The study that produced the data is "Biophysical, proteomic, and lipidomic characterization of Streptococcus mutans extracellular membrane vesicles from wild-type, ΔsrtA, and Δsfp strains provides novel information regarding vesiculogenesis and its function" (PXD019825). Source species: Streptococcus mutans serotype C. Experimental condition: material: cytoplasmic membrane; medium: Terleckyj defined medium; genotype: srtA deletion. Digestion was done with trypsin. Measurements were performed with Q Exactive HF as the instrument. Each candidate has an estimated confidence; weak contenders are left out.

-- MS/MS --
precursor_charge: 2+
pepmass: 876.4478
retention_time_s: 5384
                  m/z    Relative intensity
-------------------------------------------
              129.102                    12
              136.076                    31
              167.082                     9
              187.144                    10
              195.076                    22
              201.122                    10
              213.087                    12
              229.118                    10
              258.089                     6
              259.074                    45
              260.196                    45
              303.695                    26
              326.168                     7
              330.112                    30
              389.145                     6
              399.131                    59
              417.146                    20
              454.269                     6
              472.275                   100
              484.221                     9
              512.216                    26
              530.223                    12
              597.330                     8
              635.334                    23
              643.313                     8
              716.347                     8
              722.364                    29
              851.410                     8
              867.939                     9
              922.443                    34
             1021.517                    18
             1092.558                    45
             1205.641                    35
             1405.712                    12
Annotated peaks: 260.196 -> y2 +LK | 472.275 -> y4 +PD | 635.334 -> y5 +Y | 722.364 -> y6 +S | 851.410 -> y7 +E | 922.443 -> y8 +A | 1021.517 -> y9 +V | 1092.558 -> y10 +A | 1205.641 -> y11 +L | 129.102 -> y1-H2O | 454.269 -> y4-H2O | 258.089 -> b2-H2O | 259.074 -> b2-NH3 | 330.112 -> b3-NH3 | 417.146 -> b4-NH3 | 530.223 -> b5-NH3 | 643.313 -> b6-NH3 | 867.939 -> precursor-NH3 2+ | 201.122 -> int. SI | 213.087 -> int. PD | 229.118 -> int. DL | 326.168 -> int. PDL | 136.076 -> Y immonium
Best match: QM[+15.9949]ASILAVAESYPDLK (0.99)
Share of listed intensity explained: 74%
Bonds covered: 9 of 15
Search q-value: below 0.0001
Source protein: LemA family protein (lemA, Q93D94)
Protein positions: 96-111
Species: Streptococcus mutans
Measured neutral mass: 1750.881 Da
Stretches of unproven order: Q1-I5, P13-D14, L15-K16